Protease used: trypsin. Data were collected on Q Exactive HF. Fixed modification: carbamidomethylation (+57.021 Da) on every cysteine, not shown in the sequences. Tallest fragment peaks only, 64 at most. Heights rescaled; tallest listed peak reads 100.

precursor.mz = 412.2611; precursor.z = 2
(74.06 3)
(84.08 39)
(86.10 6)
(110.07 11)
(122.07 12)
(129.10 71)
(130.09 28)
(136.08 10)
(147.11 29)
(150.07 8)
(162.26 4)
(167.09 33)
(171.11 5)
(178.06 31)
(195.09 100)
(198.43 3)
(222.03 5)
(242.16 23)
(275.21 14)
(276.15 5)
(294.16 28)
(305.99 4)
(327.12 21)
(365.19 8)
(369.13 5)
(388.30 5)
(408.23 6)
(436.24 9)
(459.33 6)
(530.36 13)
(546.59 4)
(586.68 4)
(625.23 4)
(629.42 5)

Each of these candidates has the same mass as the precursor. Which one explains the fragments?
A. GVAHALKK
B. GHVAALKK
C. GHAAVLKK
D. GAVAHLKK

Choice B, GHVAALKK. b and y ions with a match: 6 for A, 10 for B, 6 for C and 4 for D.

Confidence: 99%
Ion assignments: 147.11 is y1, 275.21 is y2, 388.30 is y3, 459.33 is y4, 530.36 is y5, 629.42 is y6, 195.09 is b2, 294.16 is b3, 365.19 is b4, 436.24 is b5, 129.10 is y1-H2O, 130.09 is y1-NH3, 276.15 is b3-H2O, 167.09 is a2, 171.11 is internal-VA, 84.08 is Imm-K-NH3, 86.10 is Imm-L/I, 110.07 is Imm-H